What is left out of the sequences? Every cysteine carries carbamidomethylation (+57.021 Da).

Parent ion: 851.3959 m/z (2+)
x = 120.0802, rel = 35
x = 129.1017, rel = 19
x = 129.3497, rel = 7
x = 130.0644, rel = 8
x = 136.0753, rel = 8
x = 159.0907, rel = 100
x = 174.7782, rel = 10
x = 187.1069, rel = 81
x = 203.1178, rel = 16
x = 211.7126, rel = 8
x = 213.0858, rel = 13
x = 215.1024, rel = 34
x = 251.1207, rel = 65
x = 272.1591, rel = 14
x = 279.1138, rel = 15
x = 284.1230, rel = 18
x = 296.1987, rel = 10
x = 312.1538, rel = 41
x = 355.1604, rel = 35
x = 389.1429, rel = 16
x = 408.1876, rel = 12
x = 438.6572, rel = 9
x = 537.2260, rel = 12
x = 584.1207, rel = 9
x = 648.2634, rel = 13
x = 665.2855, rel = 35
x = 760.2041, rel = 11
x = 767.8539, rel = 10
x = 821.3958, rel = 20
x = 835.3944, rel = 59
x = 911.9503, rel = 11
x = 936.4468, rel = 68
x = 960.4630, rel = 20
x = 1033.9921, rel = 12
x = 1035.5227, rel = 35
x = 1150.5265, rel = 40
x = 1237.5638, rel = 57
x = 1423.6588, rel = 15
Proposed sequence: FMWSDVTGLQECTK
ID confidence: 0.90
Modifications: only the fixed ones
Calculated monoisotopic mass: 1700.7538 Da
Precursor error: +13.8 ppm
Explained intensity: 73%
Backbone bonds with an ion: 9 of 13
Organism: Mus musculus
Residues whose order the peaks leave open: F1-M2, G8-L9, C12-K14
Assignments: 408.1876 [y3 +CTK] | 537.2260 [y4 +E] | 665.2855 [y5 +Q] | 835.3944 [y7 +GL] | 936.4468 [y8 +T] | 1035.5227 [y9 +V] | 1150.5265 [y10 +D] | 1237.5638 [y11 +S] | 1423.6588 [y12 +W] | 279.1138 [b2 +FM] | 129.1017 [y1-18] | 648.2634 [y5-17] | 251.1207 [a2] | 187.1069 [internal-DV-28] | 215.1024 [internal-DV] | 272.1591 [internal-TGL] | 389.1429 [internal-WSD] | 120.0802 [immonium F] | 159.0907 [immonium W]

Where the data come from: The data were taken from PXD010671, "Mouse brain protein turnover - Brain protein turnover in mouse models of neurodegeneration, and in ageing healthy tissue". Species: Mus musculus. The sample: medium: heavy lysine (13C6-lysine) diet. Protease for the digest: trypsin. Acquired on Q Exactive with HCD.